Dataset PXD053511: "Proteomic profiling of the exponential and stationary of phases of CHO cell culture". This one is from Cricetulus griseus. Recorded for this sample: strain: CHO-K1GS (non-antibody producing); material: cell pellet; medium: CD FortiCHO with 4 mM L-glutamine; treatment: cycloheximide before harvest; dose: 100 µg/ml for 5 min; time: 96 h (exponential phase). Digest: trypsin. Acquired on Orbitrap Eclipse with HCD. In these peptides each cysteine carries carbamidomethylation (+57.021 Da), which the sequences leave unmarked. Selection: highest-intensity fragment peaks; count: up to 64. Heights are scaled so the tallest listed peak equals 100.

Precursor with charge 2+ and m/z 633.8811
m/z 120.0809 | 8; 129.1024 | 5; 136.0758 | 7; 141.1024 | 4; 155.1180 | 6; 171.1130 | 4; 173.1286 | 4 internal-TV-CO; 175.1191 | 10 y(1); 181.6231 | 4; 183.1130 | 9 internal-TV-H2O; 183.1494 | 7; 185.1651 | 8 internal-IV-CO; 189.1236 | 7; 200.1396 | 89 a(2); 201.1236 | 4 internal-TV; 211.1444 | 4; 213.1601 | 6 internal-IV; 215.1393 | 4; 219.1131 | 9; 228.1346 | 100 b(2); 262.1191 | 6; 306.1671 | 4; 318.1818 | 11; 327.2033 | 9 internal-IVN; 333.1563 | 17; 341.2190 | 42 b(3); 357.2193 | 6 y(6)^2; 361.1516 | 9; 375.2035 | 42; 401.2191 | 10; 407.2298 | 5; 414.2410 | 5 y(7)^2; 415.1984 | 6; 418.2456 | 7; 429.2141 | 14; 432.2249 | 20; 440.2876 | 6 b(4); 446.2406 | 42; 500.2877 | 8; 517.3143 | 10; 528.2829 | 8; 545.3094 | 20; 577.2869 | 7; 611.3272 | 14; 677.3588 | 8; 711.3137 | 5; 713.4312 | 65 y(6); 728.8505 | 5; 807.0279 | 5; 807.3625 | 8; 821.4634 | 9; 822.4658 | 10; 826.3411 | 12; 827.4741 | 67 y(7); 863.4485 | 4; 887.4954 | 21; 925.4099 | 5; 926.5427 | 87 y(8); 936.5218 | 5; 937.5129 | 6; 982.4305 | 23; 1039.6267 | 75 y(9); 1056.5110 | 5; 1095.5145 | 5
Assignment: NIIVNPQTVLR, probability 99%
Mods: none; Error: +1.6 ppm; Bonds covered: 5 of 10; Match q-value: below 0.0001; Taxon: Cricetulus griseus; Stretches of unproven order: N1-I2, P6-L10